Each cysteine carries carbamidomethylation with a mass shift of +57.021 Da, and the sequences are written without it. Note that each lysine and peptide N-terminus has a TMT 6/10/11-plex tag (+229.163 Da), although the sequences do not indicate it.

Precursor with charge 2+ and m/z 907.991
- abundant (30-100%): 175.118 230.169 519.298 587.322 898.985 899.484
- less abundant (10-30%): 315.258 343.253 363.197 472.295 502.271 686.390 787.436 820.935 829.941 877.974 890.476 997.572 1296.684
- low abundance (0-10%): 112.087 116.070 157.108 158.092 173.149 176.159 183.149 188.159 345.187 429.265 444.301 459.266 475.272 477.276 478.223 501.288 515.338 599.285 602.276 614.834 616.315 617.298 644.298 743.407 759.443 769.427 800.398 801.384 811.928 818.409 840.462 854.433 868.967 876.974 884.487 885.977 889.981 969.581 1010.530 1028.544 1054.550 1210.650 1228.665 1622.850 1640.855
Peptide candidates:
* IEDVTPIPSDSTRR - very high
Mods: only the fixed ones
Share of listed intensity explained: 81%
Backbone bonds with an ion: 9 of 13
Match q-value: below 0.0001
Precursor neutral mass: 1813.967 Da
Residues the ladder does not order: P8-D10, S11-R13
Assigned peaks: 112.087 = immonium R-NH3, 157.108 = y1-H2O, 158.092 = y1-NH3, 175.118 = y1, 230.169 = tag ion, 315.258 = a1, 343.253 = b1, 345.187 = int STR, 444.301 = a2, 472.295 = b2, 501.288 = y4-H2O, 502.271 = y4-NH3, 519.298 = y4, 587.322 = b3, 614.834 = y11^2+, 616.315 = y5-H2O, 617.298 = y5-NH3, 644.298 = int PSDSTR, 686.390 = b4, 759.443 = a5, 769.427 = b5-H2O, 787.436 = b5, 800.398 = y7-H2O, 801.384 = y7-NH3, 811.928 = b13-H2O^2+, 818.409 = y7, 820.935 = b13^2+, 884.487 = b6, 898.985 = parent-H2O^2+, 899.484 = parent-NH3^2+, 969.581 = a7, 997.572 = b7, 1010.530 = y9-H2O, 1028.544 = y9, 1210.650 = y11-H2O, 1228.665 = y11, 1296.684 = b10, 1622.850 = b13-H2O, 1640.855 = b13

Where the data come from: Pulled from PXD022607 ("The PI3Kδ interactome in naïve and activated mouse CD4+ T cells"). Organism of origin: Mus musculus. Conditions of this sample: material: CD4+ T cell blasts; extract: streptavidin affinity purification; mixed: p110δ-AviTag vs control pull-down, unstimulated vs TCR-stimulated. Proteolytic enzyme: trypsin. Setup: Q Exactive Plus, HCD.